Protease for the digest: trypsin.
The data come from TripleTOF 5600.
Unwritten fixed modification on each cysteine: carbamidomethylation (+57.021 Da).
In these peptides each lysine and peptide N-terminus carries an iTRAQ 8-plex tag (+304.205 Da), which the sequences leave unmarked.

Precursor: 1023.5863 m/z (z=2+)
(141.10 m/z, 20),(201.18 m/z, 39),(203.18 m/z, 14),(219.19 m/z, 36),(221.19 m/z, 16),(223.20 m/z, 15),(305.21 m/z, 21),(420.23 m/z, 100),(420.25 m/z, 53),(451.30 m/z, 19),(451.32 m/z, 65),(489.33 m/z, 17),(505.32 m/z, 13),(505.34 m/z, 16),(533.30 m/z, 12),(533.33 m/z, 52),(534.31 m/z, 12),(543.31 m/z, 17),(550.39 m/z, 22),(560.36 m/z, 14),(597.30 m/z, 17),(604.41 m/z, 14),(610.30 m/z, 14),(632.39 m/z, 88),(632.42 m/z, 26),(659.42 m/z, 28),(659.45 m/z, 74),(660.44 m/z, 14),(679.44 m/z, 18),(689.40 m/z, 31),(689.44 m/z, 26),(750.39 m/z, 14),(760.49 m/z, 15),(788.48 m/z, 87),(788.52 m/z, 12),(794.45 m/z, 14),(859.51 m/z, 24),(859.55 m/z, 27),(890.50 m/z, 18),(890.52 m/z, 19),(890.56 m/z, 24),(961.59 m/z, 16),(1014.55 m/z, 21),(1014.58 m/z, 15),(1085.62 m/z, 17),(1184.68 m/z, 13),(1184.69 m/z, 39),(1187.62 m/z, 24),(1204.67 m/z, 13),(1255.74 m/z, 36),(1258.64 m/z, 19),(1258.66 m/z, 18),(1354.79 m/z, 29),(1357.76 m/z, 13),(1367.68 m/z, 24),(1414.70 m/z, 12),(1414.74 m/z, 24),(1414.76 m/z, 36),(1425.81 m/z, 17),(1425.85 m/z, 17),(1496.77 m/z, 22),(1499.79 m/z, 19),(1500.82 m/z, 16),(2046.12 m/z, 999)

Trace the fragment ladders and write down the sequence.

With m/z 1023.5863 and charge 2+, the precursor has a neutral mass of 2045.158 Da.

The y ladder begins at 19.018 (water plus a proton) and is read from the C-terminus:
y1 451.32: +432.30 = K(+304.21)
y2 550.39: +99.07 = V
y3 679.44: +129.05 = E
y4 794.45: +115.01 = D
y(n) 1187.62: +393.17 = residues left unassigned
y(n) 1258.64: +71.02 = A
y(n) 1414.74: +156.10 = a gap that fits R, or G + V (order open)
Beyond the last y ion, up to the whole peptide (MH+): 631.43 = residues left unassigned

Stepping through the b ions from the N-terminus, beginning from a proton (1.007):
b1 420.23: +419.22 = D with the terminal +304.21
b2 533.33: +113.10 = L/I
b3 632.39: +99.06 = V
b(n) 788.48: +156.09 = a gap that fits R, or G + V (order open)
b(n) 859.51: +71.03 = A
b(n) 1367.68: +508.17 = residues left unassigned
Last b ion to MH+ minus water: 660.47 = residues left unassigned

Putting the steps together: DLV[156.09 Da]A[393.17 Da]DEVK. This is not a full sequence. Each L may be isoleucine.

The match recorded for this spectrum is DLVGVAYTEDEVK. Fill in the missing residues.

- GV: calculated 156.090, observed 156.09
- YTE: calculated 393.154, observed 393.17
Its calculated mass is 2045.114 Da, and the precursor gives 2045.158.

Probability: 99%
Assigned peaks:
420.23  b1
451.32  y1
505.34  a2
533.33  b2
550.39  y2
604.41  a3
632.39  b3
679.44  y3
760.49  a5
788.48  b5
794.45  y4
859.51  b6
1014.55  precursor-H2O(2+)
1187.62  y7
1258.64  y8
1367.68  b10
1414.74  y10
1496.77  b11
2046.12  precursor